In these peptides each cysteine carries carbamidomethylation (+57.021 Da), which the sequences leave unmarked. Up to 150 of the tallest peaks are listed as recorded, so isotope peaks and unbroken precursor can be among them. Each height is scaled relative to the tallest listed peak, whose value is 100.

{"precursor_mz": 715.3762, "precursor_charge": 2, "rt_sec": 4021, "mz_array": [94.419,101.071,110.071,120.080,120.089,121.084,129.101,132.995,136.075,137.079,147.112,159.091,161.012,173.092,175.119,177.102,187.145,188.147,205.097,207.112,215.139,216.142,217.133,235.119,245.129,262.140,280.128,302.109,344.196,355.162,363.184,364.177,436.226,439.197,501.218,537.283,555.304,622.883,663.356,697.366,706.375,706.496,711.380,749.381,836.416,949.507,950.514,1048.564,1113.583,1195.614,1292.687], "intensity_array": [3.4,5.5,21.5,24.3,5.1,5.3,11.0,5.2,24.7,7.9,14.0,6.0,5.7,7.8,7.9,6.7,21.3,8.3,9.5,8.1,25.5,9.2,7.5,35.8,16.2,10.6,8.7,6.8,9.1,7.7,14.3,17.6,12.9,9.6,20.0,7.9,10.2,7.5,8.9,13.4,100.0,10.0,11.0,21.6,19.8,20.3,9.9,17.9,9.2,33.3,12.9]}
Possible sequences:
* HPFVLSPFAATDK - 0.99
Chemical formula: C68H100N16O18
Measured neutral mass: 1428.738 Da
Order taken from the database: P7-A10
Marked peaks: 147.112 y1; 262.140 y2; 363.184 y3; 749.381 y7; 836.416 y8; 949.507 y9; 1048.564 y10; 1292.687 y12; 235.119 b2; 129.101 y1-H2O; 364.177 b3-H2O; 663.356 b6-H2O; 706.375 p-H2O++; 173.092 internal AT; 217.133 internal PF-CO; 245.129 internal PF; 344.196 internal PFV; 110.071 immonium H; 120.080 immonium F; 121.084 immonium F iso1; 950.514 y9 iso1

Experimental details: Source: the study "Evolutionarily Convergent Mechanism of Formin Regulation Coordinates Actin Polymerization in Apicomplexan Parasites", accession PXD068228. Organism of origin: Toxoplasma gondii ME49. Conditions of this sample: strain: ME49; extract: in-gel tryptic digest. Protein cleavage by trypsin. Spectrometer: Orbitrap Eclipse.